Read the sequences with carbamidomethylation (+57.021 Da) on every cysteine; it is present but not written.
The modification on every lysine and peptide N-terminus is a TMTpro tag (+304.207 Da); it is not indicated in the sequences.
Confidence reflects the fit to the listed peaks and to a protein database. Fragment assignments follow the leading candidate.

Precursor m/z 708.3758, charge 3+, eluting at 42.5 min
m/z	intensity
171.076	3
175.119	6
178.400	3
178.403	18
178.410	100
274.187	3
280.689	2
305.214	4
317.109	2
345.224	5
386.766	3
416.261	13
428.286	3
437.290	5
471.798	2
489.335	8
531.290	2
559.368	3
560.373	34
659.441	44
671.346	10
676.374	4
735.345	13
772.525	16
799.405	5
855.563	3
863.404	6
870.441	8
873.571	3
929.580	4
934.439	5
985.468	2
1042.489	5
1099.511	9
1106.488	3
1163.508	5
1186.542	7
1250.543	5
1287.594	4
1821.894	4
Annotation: y1 (175.119), y2 (274.187), intact tag (305.214), internal-SGGD (317.109), y3 (345.224), y4 (416.261), b2 (489.335), y5 (531.290), b3 (560.373), b4 (659.441), y7-CH4SO (671.346), y7 (735.345), b5 (772.525), y8-CH4SO (799.405), b6-H2O (855.563), y8 (863.404), y9-CH4SO (870.441), b6 (873.571), y9 (934.439), y10-CH4SO (985.468), y11-CH4SO (1042.489), y12-CH4SO (1099.511), y11 (1106.488), y12 (1163.508), y13-CH4SO (1186.542), y13 (1250.543), y14-CH4SO (1287.594)
Leading candidate: AIAVLTSGGDAQGM[Oxidation]N[Deamidated]AAVR - confident, 99%
Mass error: +2.0 ppm
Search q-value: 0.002

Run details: The material is from Homo sapiens. Protease used: trypsin. Setup: Orbitrap Fusion Lumos, HCD.